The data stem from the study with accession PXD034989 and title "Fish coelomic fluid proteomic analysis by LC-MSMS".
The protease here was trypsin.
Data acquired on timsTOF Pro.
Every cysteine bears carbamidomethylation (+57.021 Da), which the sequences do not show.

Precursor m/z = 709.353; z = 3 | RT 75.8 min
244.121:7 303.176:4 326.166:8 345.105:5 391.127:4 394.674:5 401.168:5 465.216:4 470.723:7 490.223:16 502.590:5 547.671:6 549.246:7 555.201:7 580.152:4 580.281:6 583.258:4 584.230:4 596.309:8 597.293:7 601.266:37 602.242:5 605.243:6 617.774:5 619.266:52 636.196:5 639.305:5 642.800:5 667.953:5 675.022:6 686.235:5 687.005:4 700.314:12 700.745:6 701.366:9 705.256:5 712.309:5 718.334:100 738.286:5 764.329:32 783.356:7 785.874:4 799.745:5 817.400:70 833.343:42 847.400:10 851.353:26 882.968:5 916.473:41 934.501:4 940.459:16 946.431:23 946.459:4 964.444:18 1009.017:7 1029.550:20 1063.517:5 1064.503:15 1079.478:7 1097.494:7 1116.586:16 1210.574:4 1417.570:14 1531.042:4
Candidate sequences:
#1 FVPLDQM(ox)YSLVVVEDNNK (prob. 99%)
PTMs: oxidation on M7; Molecular formula: C95H148N22O31S; Calculated monoisotopic mass: 2125.0402 Da; Share of listed intensity explained: 56%; Cleavages seen: 9 of 17; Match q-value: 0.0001; Neutral mass: 2125.037 Da; Residues the ladder does not order: F1-V2, P3-M7, D15-K18
Fragment ions: internal DQM(ox) = 391.127, y(4) = 490.223, internal PLDQM(ox) = 601.266, y(5)-NH3 = 602.242, y(5) = 619.266, y(6)-H2O = 700.314, y(6) = 718.334, internal PLDQM(ox)Y = 764.329, y(7) = 817.400, b(7) = 847.400, y(8) = 916.473, y(16)^2 = 940.459, b(8)-CH4SO = 946.459, y(9) = 1029.550, prec^2 = 1063.517, b(9)-H2O = 1079.478, b(9) = 1097.494, y(10) = 1116.586, b(10) = 1210.574